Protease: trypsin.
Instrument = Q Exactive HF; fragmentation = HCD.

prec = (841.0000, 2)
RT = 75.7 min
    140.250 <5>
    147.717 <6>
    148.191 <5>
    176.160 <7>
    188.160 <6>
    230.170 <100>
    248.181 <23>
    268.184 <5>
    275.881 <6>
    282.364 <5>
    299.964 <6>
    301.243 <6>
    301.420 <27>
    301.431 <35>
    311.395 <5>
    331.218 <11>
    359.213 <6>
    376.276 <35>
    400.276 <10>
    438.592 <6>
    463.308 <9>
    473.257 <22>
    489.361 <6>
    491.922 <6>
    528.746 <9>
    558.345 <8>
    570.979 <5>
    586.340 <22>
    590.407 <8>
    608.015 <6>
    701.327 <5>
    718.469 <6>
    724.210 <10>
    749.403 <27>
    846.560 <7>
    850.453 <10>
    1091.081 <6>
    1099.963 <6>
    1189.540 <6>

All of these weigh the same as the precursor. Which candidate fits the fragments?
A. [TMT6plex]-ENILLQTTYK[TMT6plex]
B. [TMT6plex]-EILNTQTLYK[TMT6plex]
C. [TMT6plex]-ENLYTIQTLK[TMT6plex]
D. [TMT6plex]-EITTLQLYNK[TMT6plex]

Final answer: C, [TMT6plex]-ENLYTIQTLK[TMT6plex]. Number of matched b and y ions: 4 for A, 2 for B, 9 for C and 2 for D.

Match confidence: 99%
Fragment ions: 376.276: y1 +K[TMT6plex], 489.361: y2 +L, 590.407: y3 +T, 718.469: y4 +Q, 359.213: b1 +[TMT6plex]-E, 473.257: b2 +N, 586.340: b3 +L, 749.403: b4 +Y, 850.453: b5 +T, 331.218: a1, 558.345: a3, 230.170: cleaved tag